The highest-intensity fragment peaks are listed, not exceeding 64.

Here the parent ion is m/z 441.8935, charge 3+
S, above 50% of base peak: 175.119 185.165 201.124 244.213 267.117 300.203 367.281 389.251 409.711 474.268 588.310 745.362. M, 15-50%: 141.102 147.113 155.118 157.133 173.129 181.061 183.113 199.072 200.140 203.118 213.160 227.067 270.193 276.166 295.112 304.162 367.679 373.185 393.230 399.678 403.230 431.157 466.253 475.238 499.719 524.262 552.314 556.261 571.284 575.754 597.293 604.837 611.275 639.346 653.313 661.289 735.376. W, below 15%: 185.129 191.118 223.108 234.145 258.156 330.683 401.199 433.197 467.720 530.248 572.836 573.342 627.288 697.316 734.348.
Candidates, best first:
1. VILAEHMAHM(+15.99)R 0.80
2. VILAEHM(+15.99)AHMR 0.05
The site of the modification is ambiguous.
Taxon: Entamoeba histolytica
Precursor neutral mass: 1322.659 Da
What each peak is under the best match:
y1 175.119
a2 185.165
b2 213.160
y2-CH4SO 258.156
y6-CH4SO++ 367.679
y6++ 399.678
y4-CH4SO 466.253
y8-CH4SO++ 467.720
y8++ 499.719
y9-CH4SO++ 524.262
y4 530.248
y9++ 556.261
y5-CH4SO 597.293
y5 661.289
y6-CH4SO 734.348
Further peaks fit a co-eluting peptide: M(+15.99)FNAVER (2+, m/z 441.71): b2 295.112, y2 304.162, y3 403.230, y4 474.268, y5 588.310, y6 735.376

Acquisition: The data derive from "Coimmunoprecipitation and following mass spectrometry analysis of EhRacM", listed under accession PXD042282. The sample originates from Entamoeba histolytica HM-1:IMSS. Sample conditions: strain: HM-1:IMSS; material: trophozoites; genotype: empty vector (pEhEx-HA mock); treatment: DSP crosslinking; medium: BIS medium; extract: anti-HA co-immunoprecipitation eluate. Proteins were cut into peptides with trypsin. For these measurements the instrument was Orbitrap Fusion Lumos.